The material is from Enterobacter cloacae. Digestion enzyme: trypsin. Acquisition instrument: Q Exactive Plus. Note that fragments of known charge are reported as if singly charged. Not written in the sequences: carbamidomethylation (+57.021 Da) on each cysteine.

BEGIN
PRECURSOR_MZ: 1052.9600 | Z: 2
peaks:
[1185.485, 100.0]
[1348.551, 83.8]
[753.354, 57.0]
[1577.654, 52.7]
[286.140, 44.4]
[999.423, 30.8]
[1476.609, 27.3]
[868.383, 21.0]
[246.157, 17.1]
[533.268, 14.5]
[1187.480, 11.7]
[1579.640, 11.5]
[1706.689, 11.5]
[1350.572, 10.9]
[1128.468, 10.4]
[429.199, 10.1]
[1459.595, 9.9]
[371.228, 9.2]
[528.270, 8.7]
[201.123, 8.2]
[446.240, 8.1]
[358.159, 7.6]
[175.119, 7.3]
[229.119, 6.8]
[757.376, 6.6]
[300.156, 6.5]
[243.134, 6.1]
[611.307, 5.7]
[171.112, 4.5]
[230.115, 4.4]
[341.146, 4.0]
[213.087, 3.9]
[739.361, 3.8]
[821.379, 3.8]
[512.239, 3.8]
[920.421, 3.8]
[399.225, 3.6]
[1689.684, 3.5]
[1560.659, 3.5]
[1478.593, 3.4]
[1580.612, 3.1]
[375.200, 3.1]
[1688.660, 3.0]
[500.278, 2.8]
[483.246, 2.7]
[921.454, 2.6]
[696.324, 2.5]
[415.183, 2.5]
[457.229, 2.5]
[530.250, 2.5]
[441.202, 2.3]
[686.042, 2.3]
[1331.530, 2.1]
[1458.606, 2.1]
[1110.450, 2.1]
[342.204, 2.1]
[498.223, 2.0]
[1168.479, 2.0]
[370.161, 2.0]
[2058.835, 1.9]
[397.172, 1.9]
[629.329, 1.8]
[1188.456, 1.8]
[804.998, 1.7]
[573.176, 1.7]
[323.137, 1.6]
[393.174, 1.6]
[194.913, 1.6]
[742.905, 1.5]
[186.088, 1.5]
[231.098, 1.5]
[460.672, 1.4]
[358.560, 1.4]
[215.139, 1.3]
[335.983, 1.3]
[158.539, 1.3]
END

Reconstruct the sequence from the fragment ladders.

Converting the precursor at m/z 1052.9600 (2+) to neutral mass gives 2103.905 Da.

y-ion ladder, read starting at the C-terminus, from H2O plus a proton (19.018):
y1 175.119: +156.101 = R
y2 246.157: +71.038 = A
y3 375.200: +129.043 = E
y4 446.240: +71.040 = A
y5 533.268: +87.028 = S
y7 753.354: +220.086 = possibly G + Y (order not shown)
y8 868.383: +115.029 = D
y9 999.423: +131.040 = M
y10 1128.468: +129.045 = E
y11 1185.485: +57.017 = G
y12 1348.551: +163.066 = Y
y13 1476.609: +128.058 = Q
y14 1577.654: +101.045 = T
y15 1706.689: +129.035 = E
The last y ion falls 398.22 short of MH+, which corresponds to an open gap

b fragments, read from the N-terminus, starting with one proton (1.007):
b2 171.112: +170.105 = possibly A + V, or G + L/I (order not shown)
b3 286.140: +115.028 = D
b4 399.225: +113.085 = L/I
b5 528.270: +129.045 = E
b7 757.376: +229.106 = possibly Q + T (order not shown)

From these steps alone: (170.105 Da)DLETQYGEMD(220.086 Da)SAEAR. L = Leu or Ile.

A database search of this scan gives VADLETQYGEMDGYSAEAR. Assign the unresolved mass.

170.105 = VA (calculated 170.106)
220.086 = GY (calculated 220.085)
Total: 2103.906 Da calculated, 2103.905 Da from the precursor.

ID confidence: near certain, 99%
Fragment matches: 175.119 = y1; 246.157 = y2; 375.200 = y3; 446.240 = y4; 533.268 = y5; 753.354 = y7; 868.383 = y8; 999.423 = y9; 1128.468 = y10; 1185.485 = y11; 1348.551 = y12; 1476.609 = y13; 1577.654 = y14; 1706.689 = y15; 171.112 = b2; 286.140 = b3; 399.225 = b4; 528.270 = b5; 757.376 = b7; 1110.450 = y10-18; 1331.530 = y12-17; 1458.606 = y13-18; 1459.595 = y13-17; 1689.684 = y15-17; 611.307 = b6-18; 739.361 = b7-18; 371.228 = a4; 201.123 = internal DL-28; 213.087 = internal ET-18; 215.139 = internal LE-28; 229.119 = internal DL; 230.115 = internal TQ; 231.098 = internal ET; 243.134 = internal LE; 300.156 = internal ADL; 358.159 = internal DLE; 429.199 = internal ADLE